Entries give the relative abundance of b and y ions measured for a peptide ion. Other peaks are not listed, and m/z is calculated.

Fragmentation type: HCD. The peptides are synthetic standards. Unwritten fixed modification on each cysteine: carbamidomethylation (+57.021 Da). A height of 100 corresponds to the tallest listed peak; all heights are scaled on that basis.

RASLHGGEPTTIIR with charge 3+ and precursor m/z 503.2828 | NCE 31
175.119 11 y1
283.164 48 b5²⁺
288.203 4 y2
311.675 29 b6²⁺
315.178 2 b3
340.185 42 b7²⁺
350.721 44 y6²⁺
401.287 6 y3
404.707 100 b8²⁺
428.262 62 b4
453.233 9 b9²⁺
502.335 17 y4
503.757 5 b10²⁺
540.793 9 y10²⁺
554.281 4 b11²⁺
565.320 14 b5
603.382 18 y5
610.823 1 b12²⁺
622.342 2 b6
679.363 3 b7
700.435 81 y6
808.406 21 b8
829.478 5 y7
886.499 11 y8
943.521 31 y9

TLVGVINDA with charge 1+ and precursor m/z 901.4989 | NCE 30
215.139 59 b2
314.207 16 b3
319.125 23 y3
371.229 100 b4
432.209 16 y4
470.297 55 b5
583.381 12 b6

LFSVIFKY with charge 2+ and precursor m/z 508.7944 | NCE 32
182.081 28 y1
261.160 68 b2
310.176 100 y2
348.192 20 b3
447.260 29 b4
457.245 65 y3
570.329 34 y4
669.397 18 y5
756.429 91 y6
903.497 32 y7